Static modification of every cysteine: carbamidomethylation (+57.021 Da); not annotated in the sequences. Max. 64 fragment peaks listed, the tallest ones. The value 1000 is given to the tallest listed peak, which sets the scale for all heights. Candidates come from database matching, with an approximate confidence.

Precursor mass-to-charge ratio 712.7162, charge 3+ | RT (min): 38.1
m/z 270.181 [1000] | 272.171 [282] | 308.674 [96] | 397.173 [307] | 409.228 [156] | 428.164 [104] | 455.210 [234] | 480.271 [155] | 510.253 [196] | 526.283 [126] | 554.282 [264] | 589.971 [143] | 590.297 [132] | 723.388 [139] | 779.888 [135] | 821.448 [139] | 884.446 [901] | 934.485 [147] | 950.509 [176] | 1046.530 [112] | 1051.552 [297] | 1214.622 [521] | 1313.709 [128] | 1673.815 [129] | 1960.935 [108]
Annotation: 272.171: y2 +PR, 409.228: y3 +H, 480.271: y4 +A, 821.448: y7 +VLE, 950.509: y8 +E, 1051.552: y9 +T, 526.283: y9^2, 1214.622: y10 +Y, 1313.709: y11 +V, 884.446: y15^2, 270.181: b3 +GVL, 455.210: int(PLDE), 554.282: int(PLDEV)
Candidate sequences:
1. GVLVPLDEVYTEVLEAHPR (99%)
Theoretical neutral mass: 2135.1263 Da
Precursor mass error: +0.2 ppm
Bonds covered: 10 of 18
Protein match: Uncharacterized protein (MXAN_0048, Q1DG92)
Location: 35-53
Protein's organism: Myxococcus xanthus
Precursor neutral mass: 2135.127 Da
Order not shown by the fragments: G1-L3, P5-E8, V13-E15, P18-R19

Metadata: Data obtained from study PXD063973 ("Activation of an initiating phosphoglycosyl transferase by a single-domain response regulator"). Taxonomy: Myxococcus xanthus DK 1622. Protein cleavage by trypsin. Instrument used: Orbitrap Exploris 480. Fragmentation used: HCD.